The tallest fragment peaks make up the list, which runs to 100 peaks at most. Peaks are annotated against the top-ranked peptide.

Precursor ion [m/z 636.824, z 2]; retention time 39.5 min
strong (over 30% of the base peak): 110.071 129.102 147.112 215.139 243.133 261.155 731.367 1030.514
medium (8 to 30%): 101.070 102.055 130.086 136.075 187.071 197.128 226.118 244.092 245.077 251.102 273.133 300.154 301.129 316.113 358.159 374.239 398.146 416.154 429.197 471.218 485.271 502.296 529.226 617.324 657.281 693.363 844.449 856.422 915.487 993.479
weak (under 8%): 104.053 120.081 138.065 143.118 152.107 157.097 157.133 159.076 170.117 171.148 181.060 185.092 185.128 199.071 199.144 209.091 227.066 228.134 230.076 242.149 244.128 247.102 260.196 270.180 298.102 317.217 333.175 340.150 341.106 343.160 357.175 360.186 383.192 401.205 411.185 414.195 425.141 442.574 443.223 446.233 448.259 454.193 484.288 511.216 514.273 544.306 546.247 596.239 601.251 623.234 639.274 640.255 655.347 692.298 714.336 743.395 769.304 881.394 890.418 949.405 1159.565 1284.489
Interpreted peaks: imm Q at 101.070, imm E at 102.055, y1-18 at 129.102, y1-17 at 130.086, y1 at 147.112, int(AL-28) at 157.133, int(DA-28) at 159.076, int(AL) at 185.128, int(DA) at 187.071, a2 at 215.139, int(ED-18) at 227.066, int(LN) at 228.134, int(ND) at 230.076, int(QI) at 242.149, b2 at 243.133, int(DQ) at 244.092, y2-17 at 244.128, int(ED) at 245.077, y2 at 261.155, int(EDA-18) at 298.102, int(DAL) at 300.154, int(EDA) at 316.113, b3-18 at 340.150, int(LND) at 343.160, int(DQI) at 357.175, b3 at 358.159, y3 at 374.239, a4 at 401.205, b4-18 at 411.185, int(DALN) at 414.195, b4 at 429.197, int(LNDQ) at 471.218, y4-18 at 484.288, y4-17 at 485.271, y4 at 502.296, y5 at 617.324, y6-17 at 714.336, y6 at 731.367, y7 at 844.449, b8-18 at 881.394, y8 at 915.487, y9 at 1030.514, y10 at 1159.565
Best candidate: LEDALNDQINK (99%)
Modified residues: none
Formula: C53H89N15O21
Matched intensity: 64%
Source protein: Ferritin (HMPREF9195_01445, A0AA87NSR1)
Protein positions: 6-16
Stretches of unproven order: none
Likely co-fragmented peptide: DYHYGTSMGLK, 2+, precursor 636.29. Ions: y2 at 260.196, y3 at 317.217, b3 at 416.154, y4 at 448.259, y7 at 693.363, y8 at 856.422, y9 at 993.479

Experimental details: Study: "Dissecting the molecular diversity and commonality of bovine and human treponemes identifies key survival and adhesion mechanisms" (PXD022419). Sample details: material: cell pellet. For digestion, trypsin was used. Instrument: Q Exactive.